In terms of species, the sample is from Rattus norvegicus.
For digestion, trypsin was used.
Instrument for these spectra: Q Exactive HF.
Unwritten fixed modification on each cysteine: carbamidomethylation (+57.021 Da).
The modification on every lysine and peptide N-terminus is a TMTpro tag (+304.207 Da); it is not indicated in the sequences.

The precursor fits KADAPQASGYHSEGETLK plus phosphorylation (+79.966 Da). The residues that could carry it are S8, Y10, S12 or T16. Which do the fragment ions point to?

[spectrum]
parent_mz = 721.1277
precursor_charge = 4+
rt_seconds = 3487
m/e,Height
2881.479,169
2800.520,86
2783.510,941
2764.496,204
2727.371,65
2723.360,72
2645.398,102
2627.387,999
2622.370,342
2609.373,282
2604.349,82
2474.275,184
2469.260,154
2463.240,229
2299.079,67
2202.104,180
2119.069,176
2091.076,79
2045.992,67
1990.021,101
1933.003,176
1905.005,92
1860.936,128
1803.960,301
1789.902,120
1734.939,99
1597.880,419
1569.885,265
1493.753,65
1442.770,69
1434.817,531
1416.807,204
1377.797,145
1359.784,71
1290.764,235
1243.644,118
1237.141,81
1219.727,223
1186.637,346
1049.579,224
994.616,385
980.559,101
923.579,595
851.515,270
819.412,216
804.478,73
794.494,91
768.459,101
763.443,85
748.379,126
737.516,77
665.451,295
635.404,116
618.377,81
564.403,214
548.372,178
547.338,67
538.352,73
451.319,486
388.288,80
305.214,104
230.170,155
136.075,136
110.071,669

Looking at b(10) at 1597.880 and b(11) at 1734.939, the match is with S12, not with Y10. On the basis of b(8) at 1377.797, b(9) at 1434.817 and b(10) at 1597.880, the site that fits is S12, not S8. Placement on S12 fits y(3) at 665.451, y(5) at 851.515 and y(6) at 980.559; placement on T16 does not. Site: S12. Peptide: KADAPQASGYHS(+79.97)EGETLK.

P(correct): 99%
Assigned peaks:
imm(H): 110.071
imm(Y): 136.075
whole tag: 305.214
y(1): 451.319
y(2): 564.403
y(3): 665.451
b(1): 737.516
y(4): 794.494
y(5): 851.515
b(3): 923.579
y(6): 980.559
b(4): 994.616
y(7)-H3PO4: 1049.579
y(8)-H3PO4: 1186.637
b(6): 1219.727
b(7): 1290.764
b(8)-H2O: 1359.784
b(8): 1377.797
b(9)-H2O: 1416.807
b(9): 1434.817
y(11)-H3PO4: 1493.753
a(10): 1569.885
b(10): 1597.880
b(11): 1734.939
y(14)-H3PO4: 1789.902
b(12)-H3PO4: 1803.960
y(15)-H3PO4: 1860.936
b(13)-H3PO4: 1933.003
b(14)-H3PO4: 1990.021
b(15)-H3PO4: 2119.069
prec: 2881.479